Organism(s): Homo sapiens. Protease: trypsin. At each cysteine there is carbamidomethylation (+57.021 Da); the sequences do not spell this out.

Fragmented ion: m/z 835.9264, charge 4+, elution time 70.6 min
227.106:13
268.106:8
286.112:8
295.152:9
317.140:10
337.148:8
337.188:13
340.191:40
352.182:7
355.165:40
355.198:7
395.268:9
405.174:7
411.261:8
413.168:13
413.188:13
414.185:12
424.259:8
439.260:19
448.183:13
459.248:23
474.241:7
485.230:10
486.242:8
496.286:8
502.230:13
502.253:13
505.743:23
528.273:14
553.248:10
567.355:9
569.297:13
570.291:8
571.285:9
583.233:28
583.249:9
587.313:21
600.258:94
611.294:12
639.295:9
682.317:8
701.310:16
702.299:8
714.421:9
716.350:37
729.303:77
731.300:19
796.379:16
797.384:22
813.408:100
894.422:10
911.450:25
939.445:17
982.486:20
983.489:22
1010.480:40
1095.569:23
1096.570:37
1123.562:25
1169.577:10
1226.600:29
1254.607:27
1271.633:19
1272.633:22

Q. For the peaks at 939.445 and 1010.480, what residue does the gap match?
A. They sit 71.035 apart, and that matches alanine (A) (residue mass 71.037).

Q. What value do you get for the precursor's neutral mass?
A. A neutral mass of 3339.676 Da follows from (m/z − 1.00728) × 4.

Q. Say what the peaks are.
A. y6 = 813.41, b5 = 600.26, b6 = 729.30, internal EPL = 340.19, b9 = 1010.48, internal PEQ = 355.17, y5 = 716.35, y10 = 1226.60, b5-NH3 = 583.23, b11 = 1254.61, b10 = 1123.56, a8 = 911.45, a10 = 1095.57, y3 = 459.25, b9 2+ = 505.74, a9 isotope = 983.49, y4 = 587.31, a9 = 982.49, internal PEIV = 439.26, b8 = 939.45, a6 = 701.31, y6-NH3 = 796.38, internal EP = 227.11, internal PEQF = 502.23, internal FGEN = 448.18, y4-H2O = 569.30, internal KPE-H2O = 337.19, internal PADE = 413.17, b4 = 485.23, b2 = 317.14, y9 = 1169.58, internal PLAI = 395.27, internal PEQFH = 639.30, y2-NH3 = 295.15, y4-NH3 = 570.29, internal MKPE = 486.24, internal KPE = 355.20, b7-NH3 2+ = 405.17

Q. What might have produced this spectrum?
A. RCPADEPLAIMKPEIVFFGENLPEQFHR
Chance of being right: 99%